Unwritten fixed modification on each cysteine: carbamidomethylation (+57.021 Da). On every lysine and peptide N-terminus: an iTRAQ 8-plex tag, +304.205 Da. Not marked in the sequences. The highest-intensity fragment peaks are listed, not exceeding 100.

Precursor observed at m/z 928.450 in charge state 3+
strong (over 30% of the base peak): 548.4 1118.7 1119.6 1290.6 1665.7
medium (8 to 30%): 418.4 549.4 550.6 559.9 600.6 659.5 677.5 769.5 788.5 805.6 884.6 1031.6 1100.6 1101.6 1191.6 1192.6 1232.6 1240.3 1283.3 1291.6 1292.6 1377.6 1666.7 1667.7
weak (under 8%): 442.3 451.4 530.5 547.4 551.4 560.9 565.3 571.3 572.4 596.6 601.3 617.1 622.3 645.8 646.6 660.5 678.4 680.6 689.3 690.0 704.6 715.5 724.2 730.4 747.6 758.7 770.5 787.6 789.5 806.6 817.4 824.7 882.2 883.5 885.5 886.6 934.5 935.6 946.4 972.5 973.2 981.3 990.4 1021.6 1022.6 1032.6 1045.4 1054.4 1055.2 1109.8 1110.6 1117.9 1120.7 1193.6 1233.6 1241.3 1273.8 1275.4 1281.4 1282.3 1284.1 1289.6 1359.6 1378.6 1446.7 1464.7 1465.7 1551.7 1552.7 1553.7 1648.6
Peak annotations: {"b1+": 418.4, "y1+": 451.4, "b2-H2O+": 547.4, "y2+": 548.4, "y2+ isotope": 549.4, "y7++": 559.9, "b2+": 565.3, "b3+": 622.3, "y3-H2O+": 659.5, "y3+": 677.5, "y3+ isotope": 678.4, "y11++": 747.6, "b4+": 769.5, "b4+ isotope": 770.5, "y4-H2O+": 787.6, "y4+": 805.6, "y4+ isotope": 806.6, "b5+": 884.6, "b5+ isotope": 885.5, "y5+": 934.5, "y5+ isotope": 935.6, "y6+": 1021.6, "y6+ isotope": 1022.6, "b6+": 1031.6, "b6+ isotope": 1032.6, "y7-H2O+": 1100.6, "y7+ or b17++": 1118.7, "b7+": 1191.6, "b7+ isotope": 1192.6, "y8+": 1232.6, "y8+ isotope": 1233.6, "b8+": 1290.6, "b8+ isotope": 1291.6, "b9+": 1377.6, "b9+ isotope": 1378.6, "b10-H2O+": 1446.7, "b10+": 1464.7, "b10+ isotope": 1465.7, "b11+": 1551.7, "b11+ isotope": 1552.7, "b12+": 1665.7, "b12+ isotope": 1666.7}
ID: IM[Oxidation]GFDFCVSSSNPSEQEPK 99%
Modified residues: oxidation on M2
Elemental formula: C106[13C]14H187N29[15N]2O40S2
Share of listed intensity explained: 63%
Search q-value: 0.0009
Residues the ladder does not order: none

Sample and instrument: The sample comes from Rattus rattus. Sample conditions: material: INS-1E insulinoma cells; strain: INS-1E. Digestion of the proteins employed trypsin. How were the spectra acquired? On LTQ Orbitrap Velos, using CID. Fragments were measured at unit resolution, so match them within 0.5 m/z.